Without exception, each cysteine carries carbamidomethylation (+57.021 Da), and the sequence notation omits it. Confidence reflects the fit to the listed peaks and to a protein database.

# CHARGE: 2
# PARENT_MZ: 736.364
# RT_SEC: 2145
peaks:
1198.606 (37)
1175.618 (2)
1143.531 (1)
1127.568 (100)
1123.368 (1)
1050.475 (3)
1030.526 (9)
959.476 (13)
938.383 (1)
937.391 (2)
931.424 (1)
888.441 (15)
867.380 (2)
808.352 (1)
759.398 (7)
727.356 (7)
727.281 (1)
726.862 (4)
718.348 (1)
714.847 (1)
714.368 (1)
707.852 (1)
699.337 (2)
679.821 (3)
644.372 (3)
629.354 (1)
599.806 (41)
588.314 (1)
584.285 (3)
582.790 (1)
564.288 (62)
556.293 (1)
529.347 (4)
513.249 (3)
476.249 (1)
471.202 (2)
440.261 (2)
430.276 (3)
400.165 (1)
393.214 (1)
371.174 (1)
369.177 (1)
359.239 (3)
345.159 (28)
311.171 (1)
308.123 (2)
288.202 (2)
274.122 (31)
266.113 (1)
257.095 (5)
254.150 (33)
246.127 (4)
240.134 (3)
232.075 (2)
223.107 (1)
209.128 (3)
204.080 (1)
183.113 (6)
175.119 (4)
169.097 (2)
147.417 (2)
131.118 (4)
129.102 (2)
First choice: LCAPAAEDDVAALR (very high, 99%)
Modifications: only the fixed ones
Molecular formula: C61H102N18O22S
Explained intensity: 79%
Bonds covered: 12 of 13
Precursor neutral mass: 1470.713 Da
Residues whose order the peaks leave open: P4-A5
Labelled peaks: AP internal = 169.097, y1 = 175.119, CA-CO internal = 204.080, CA internal = 232.075, APA internal = 240.134, a2 = 246.127, b2 = 274.122, y2 = 288.202, APAA internal = 311.171, b3 = 345.159, y3 = 359.239, PAAE internal = 369.177, CAPA internal = 400.165, y4 = 430.276, b5 = 513.249, y5 = 529.347, a6 = 556.293, y11++ = 564.288, b6 = 584.285, y12++ = 599.806, y6 = 644.372, y13++ = 679.821, precursor-H2O++ = 727.356, y7 = 759.398, y8 = 888.441, y9 = 959.476, y11 = 1127.568, y12 = 1198.606

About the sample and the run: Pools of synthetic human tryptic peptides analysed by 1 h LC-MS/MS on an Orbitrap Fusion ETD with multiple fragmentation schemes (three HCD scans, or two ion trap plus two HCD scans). Experimental condition: run type: standard. Fragmented using HCD. The sample consists of synthetic peptides.